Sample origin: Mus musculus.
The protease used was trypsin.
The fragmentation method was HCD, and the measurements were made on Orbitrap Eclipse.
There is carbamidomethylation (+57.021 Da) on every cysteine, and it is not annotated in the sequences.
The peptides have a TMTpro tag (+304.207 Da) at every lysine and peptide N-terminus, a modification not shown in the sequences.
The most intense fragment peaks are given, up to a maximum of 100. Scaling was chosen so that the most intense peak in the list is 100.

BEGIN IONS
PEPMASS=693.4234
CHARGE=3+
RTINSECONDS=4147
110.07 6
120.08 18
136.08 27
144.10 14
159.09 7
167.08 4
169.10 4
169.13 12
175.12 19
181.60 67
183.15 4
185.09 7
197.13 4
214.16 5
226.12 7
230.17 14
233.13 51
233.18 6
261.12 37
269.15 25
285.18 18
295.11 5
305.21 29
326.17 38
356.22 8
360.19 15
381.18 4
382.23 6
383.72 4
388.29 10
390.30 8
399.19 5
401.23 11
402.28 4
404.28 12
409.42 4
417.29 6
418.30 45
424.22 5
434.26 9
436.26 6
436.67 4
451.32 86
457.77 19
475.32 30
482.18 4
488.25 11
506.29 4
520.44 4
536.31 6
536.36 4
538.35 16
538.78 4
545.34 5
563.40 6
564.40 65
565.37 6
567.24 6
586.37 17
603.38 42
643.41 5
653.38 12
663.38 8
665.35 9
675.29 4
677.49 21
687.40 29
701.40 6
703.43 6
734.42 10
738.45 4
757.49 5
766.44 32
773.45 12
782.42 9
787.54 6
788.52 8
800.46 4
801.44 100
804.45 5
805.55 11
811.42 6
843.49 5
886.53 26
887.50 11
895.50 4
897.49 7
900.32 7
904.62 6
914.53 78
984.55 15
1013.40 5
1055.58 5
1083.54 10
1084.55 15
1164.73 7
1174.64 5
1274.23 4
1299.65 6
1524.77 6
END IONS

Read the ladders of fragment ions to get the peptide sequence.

The precursor at m/z 693.4234 with charge 3+ has a neutral mass of 2077.248 Da.

y fragments, read from the C-terminus, starting with one water and one proton (19.018):
y1 451.32: +432.30 = K(+304.21)
y2 564.40: +113.08 = L/I
y3 677.49: +113.09 = L/I
y4 805.55: +128.06 = Q
y5 904.62: +99.07 = V
y7 1164.73: +260.11 = maybe L/I + M(+15.99), or P + Y; order not shown
What remains between the final y ion and the whole peptide (MH+)? 913.53 = an unread stretch

Starting from a proton (1.007), the b series reads from the N-terminus:
b1 418.30: +417.29 = L/I with the terminal +304.21
b2 475.32: +57.02 = G
b4 687.40: +212.08 = maybe D + P; order not shown
b5 801.44: +114.04 = N
b6 914.53: +113.09 = L/I
b8 1174.64: +260.11 = maybe L/I + M(+15.99), or P + Y; order not shown

What the steps support is LG<212.08>NL<260.11>VQLLK; they leave the rest open. L stands for leucine or isoleucine, which have the same mass.

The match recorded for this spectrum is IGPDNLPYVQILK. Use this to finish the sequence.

212.08: PD, 212.080 by calculation
260.11: PY, 260.116 by calculation
Whole peptide: calculated 2077.243 Da, measured 2077.248.

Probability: 99%
Peak identities: 136.08 -> imm Y, 305.21 -> whole tag, 360.19 -> internal-PYV, 390.30 -> a1, 418.30 -> b1, 451.32 -> y1, 475.32 -> b2, 488.25 -> internal-NLPY, 564.40 -> y2, 677.49 -> y3, 687.40 -> b4, 773.45 -> a5, 787.54 -> y4-H2O, 788.52 -> y4-NH3, 801.44 -> b5, 805.55 -> y4, 886.53 -> a6, 904.62 -> y5, 914.53 -> b6, 1164.73 -> y7, 1174.64 -> b8